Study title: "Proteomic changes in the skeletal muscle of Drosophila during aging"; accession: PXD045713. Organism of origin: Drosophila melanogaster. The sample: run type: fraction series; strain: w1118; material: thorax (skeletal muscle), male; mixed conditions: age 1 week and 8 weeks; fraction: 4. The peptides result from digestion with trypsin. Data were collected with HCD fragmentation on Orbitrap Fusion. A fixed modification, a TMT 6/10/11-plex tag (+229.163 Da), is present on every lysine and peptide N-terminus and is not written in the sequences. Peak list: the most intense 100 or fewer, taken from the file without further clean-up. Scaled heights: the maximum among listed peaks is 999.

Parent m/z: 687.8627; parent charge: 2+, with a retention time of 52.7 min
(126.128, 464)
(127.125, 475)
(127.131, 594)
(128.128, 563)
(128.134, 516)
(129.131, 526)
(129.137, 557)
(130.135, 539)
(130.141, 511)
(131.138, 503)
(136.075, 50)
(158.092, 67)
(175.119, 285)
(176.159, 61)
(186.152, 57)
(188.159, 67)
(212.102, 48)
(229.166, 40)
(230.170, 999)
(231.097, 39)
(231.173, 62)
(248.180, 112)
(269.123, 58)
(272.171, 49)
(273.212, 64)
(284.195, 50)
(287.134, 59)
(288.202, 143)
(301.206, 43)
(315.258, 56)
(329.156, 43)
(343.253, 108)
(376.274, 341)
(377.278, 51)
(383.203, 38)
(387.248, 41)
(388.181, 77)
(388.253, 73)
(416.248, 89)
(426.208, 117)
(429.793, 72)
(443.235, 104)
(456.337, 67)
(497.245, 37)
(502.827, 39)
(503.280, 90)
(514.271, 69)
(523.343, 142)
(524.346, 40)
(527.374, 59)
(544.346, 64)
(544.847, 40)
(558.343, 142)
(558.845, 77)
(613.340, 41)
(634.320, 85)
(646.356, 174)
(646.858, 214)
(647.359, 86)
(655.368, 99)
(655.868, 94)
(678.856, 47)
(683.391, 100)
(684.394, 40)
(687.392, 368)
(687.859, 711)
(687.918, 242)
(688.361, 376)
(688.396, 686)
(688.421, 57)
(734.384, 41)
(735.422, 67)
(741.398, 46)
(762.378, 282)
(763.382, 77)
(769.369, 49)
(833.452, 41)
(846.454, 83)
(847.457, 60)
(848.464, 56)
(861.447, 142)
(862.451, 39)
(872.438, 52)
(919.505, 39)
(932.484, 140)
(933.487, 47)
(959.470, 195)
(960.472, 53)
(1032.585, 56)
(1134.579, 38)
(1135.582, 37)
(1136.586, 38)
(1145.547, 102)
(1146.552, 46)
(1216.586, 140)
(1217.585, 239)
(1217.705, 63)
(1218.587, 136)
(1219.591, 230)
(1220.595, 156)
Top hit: WSMQVAPNGR (0.99)
Precursor mass error: +2.3 ppm
Cleavages seen: 7 of 9
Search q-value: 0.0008
Order not fixed by the main ion series: P7-G9
Peak annotations: 230.170 -> cleaved tag, 687.859 -> p^2, 127.131 -> tag reporter, 128.128 -> tag reporter, 129.137 -> tag reporter, 130.135 -> tag reporter, 129.131 -> tag reporter, 128.134 -> tag reporter, 130.141 -> tag reporter, 131.138 -> tag reporter, 127.125 -> tag reporter, 126.128 -> tag reporter, 688.361 -> p^2 13C, 175.119 -> y1, 762.378 -> b4, 959.470 -> y9, 861.447 -> b5, 932.484 -> b6, 426.208 -> y4-NH3, 443.235 -> y4, 503.280 -> b2, 416.248 -> b1, 634.320 -> b3, 763.382 -> b4 13C, 388.253 -> a1, 514.271 -> y5, 158.092 -> y1-NH3, 231.173 -> cleaved tag 13C, 269.123 -> internal PNG, 960.472 -> y9 13C, 872.438 -> y8, 933.487 -> b6 13C, 678.856 -> p-H2O^2, 741.398 -> y7, 329.156 -> y3-NH3, 734.384 -> a4, 833.452 -> a5, 613.340 -> y6, 862.451 -> b5 13C, 497.245 -> y5-NH3